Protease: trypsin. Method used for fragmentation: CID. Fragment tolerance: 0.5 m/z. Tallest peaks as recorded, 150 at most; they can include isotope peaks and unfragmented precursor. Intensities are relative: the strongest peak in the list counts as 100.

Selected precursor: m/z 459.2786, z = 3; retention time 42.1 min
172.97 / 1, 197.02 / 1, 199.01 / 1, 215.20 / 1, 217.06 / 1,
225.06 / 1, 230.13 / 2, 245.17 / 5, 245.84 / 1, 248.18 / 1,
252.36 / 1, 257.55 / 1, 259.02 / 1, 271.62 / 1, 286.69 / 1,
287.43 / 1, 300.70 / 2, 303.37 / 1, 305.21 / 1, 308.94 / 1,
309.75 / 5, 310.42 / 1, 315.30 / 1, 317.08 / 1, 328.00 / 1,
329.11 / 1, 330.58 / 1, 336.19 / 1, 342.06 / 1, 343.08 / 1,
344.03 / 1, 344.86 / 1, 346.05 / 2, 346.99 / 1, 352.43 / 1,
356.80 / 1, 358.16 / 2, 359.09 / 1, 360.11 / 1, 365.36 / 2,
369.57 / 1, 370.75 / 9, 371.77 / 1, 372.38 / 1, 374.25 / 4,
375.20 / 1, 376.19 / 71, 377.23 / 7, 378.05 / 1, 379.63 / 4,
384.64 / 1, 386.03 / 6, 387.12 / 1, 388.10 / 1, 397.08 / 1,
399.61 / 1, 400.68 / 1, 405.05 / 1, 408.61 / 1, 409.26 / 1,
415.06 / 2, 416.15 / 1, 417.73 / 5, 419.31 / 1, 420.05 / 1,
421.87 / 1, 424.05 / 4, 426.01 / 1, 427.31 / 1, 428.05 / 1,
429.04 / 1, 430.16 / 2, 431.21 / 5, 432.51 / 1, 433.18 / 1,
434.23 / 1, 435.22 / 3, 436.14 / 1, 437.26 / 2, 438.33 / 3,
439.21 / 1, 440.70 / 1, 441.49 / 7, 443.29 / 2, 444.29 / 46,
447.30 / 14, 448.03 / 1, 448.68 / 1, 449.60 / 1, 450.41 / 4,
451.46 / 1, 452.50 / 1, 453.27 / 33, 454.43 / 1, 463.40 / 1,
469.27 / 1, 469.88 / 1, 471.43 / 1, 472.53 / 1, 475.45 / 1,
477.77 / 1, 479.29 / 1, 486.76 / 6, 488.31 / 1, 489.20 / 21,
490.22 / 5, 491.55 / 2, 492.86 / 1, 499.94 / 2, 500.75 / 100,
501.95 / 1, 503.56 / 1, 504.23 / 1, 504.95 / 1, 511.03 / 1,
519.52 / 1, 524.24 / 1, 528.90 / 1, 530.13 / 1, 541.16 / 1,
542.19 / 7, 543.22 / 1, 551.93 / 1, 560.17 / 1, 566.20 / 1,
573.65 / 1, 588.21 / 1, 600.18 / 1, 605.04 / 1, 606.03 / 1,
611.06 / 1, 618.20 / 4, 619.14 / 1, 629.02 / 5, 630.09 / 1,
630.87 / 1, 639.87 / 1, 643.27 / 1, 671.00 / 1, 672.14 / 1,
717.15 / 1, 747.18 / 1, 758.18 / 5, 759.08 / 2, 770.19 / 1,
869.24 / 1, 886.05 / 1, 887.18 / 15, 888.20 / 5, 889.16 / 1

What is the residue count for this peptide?
It has 8 residues.

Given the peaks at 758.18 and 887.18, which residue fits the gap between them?
Measured gap 129.00 versus residue mass 129.04: a match to glutamate (E).

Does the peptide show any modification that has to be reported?
Yes, list a TMT 6/10/11-plex tag on the N-terminus and a TMT 6/10/11-plex tag on K8.

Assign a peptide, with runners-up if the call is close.
1. [TMT6plex]-QALSEEIK[TMT6plex] (confidence 99%)

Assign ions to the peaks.
ion	m/z
b(7)^2	500.75
y(1)	376.19
b(6)^2	444.29
p-H2O^3	453.27
y(2)	489.20
b(6)	887.18
b(5)-H2O^2	370.75
b(3)	542.19
y(1) 13C	377.23
y(2)^2	245.17
b(5)	758.18
y(2) 13C	490.22
b(4)	629.02
y(5)^2	417.73
b(6) 13C	888.20
y(3)^2	309.75
y(3)	618.20
y(4)^2	374.25
b(5)^2	379.63
b(5) 13C	759.08
b(3) 13C	543.22
y(3) 13C	619.14
b(4) 13C	630.09

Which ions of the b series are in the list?
b3, b4, b5, b6 and b7.